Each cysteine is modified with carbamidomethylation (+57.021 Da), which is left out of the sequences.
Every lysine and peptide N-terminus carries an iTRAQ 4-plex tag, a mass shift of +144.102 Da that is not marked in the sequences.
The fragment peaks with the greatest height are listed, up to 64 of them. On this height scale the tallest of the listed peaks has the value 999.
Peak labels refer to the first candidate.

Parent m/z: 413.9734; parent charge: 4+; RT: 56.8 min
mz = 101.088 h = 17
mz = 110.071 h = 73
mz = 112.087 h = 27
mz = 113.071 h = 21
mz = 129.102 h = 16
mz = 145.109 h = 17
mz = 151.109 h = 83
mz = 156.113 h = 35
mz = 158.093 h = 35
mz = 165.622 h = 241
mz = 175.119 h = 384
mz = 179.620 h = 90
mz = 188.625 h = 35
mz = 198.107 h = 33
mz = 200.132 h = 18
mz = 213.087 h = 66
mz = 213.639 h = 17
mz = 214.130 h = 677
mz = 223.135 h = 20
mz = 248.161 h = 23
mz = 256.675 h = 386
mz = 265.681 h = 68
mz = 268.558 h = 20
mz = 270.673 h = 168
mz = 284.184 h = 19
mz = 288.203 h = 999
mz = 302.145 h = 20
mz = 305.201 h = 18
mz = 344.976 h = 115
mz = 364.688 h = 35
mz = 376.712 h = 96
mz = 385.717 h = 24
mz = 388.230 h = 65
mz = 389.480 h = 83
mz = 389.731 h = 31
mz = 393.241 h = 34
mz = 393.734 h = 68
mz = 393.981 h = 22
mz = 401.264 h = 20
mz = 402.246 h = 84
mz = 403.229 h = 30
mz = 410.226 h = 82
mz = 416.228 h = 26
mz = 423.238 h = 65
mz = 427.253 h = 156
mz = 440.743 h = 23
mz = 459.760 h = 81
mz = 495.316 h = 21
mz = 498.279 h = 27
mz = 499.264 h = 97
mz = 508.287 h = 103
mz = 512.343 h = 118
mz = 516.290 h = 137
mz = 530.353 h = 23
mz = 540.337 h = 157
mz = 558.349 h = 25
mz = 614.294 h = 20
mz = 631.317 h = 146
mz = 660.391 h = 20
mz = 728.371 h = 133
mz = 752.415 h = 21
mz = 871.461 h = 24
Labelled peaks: 175.119 is y(1), 288.203 is y(2), 403.229 is y(3), 402.246 is y(5)^2, 459.760 is y(6)^2, 508.287 is y(7)^2, 151.109 is b(1)^2, 179.620 is b(2)^2, 158.093 is y(1)-NH3, 393.241 is y(5)-H2O^2, 393.734 is y(5)-NH3^2, 427.253 is b(3)-H3PO4, 214.130 is b(3)-H3PO4^2, 540.337 is b(4)-H3PO4, 270.673 is b(4)-H3PO4^2, 752.415 is b(6)-H3PO4, 376.712 is b(6)-H3PO4^2, 440.743 is b(7)-H3PO4^2, 389.480 is prec-H3PO4^4, 213.087 is internal PD, 388.230 is internal KD, 401.264 is internal QK, 516.290 is internal DQK, 631.317 is internal DQKD, 728.371 is internal PDQKD, 112.087 is immonium R-NH3, 145.109 is whole tag, 389.731 is prec-H3PO4^4 iso1
Best hit: RGS[Phospho]LPDQKDLR (high)
Modifications: phosphorylation on S3; Chemical formula: C61[13C]6H118N21[15N]2O23P; Calculated mass: 1651.8651 Da; Share of listed intensity explained: 69%; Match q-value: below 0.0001; Protein: F-box only protein 42 (Fbxo42, Q6PDJ6); Organism: Mus musculus; Measured neutral mass: 1651.864 Da; Residues whose order the peaks leave open: S3-L4, Q7-K8

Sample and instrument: The biological material was derived from Mus musculus. Sample conditions: material: primary astrocytes; extract: singly phosphorylated peptides; fraction: 2. Digest: trypsin. The instrument used was Q Exactive.